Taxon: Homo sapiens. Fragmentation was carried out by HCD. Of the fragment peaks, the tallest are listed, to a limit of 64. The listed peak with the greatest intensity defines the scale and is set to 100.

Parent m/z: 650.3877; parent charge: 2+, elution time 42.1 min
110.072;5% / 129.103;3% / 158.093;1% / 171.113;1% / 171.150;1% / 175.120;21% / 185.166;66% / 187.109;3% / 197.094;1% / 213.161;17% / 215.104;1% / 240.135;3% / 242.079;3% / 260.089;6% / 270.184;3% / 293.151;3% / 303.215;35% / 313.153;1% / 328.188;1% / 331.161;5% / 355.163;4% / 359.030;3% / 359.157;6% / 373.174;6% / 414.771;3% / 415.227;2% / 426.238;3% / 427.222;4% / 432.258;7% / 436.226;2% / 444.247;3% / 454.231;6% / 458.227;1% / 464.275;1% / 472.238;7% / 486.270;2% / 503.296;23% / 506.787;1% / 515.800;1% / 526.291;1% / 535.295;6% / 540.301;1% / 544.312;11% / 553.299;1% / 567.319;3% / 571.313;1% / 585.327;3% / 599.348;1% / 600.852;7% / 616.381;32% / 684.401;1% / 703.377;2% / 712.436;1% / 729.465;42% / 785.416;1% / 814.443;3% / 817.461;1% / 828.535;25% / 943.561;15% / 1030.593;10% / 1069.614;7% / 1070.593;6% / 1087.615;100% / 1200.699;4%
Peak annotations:
- 175.120: y1
- 303.215: y2
- 432.258: y3
- 503.296: y4
- 616.381: y5
- 729.465: y6
- 828.535: y7
- 414.771: y7 2+
- 943.561: y8
- 1030.593: y9
- 515.800: y9 2+
- 1087.615: y10
- 544.312: y10 2+
- 1200.699: y11
- 600.852: y11 2+
- 213.161: b2
- 270.184: b3
- 472.238: b5
- 571.313: b6
- 684.401: b7
- 158.093: y1-NH3
- 486.270: y4-NH3
- 599.348: y5-NH3
- 712.436: y6-NH3
- 1069.614: y10-H2O
- 1070.593: y10-NH3
- 454.231: b5-H2O
- 553.299: b6-H2O
- 185.166: a2
- 444.247: a5
- 171.113: internal-IG
- 187.109: internal-DV-CO
- 215.104: internal-DV
- 242.079: internal-GSD-H2O
- 260.089: internal-GSD
- 328.188: internal-DVL
- 359.157: internal-GSDV
- 373.174: internal-IGSD
Possible identities: {"VIGSDVLLAEKR": "99%"}
Modified residues: none
Calculated mass: 1298.7558 Da
Backbone bonds with an ion: 11 of 11
Neutral mass: 1298.761 Da
Order taken from the database: none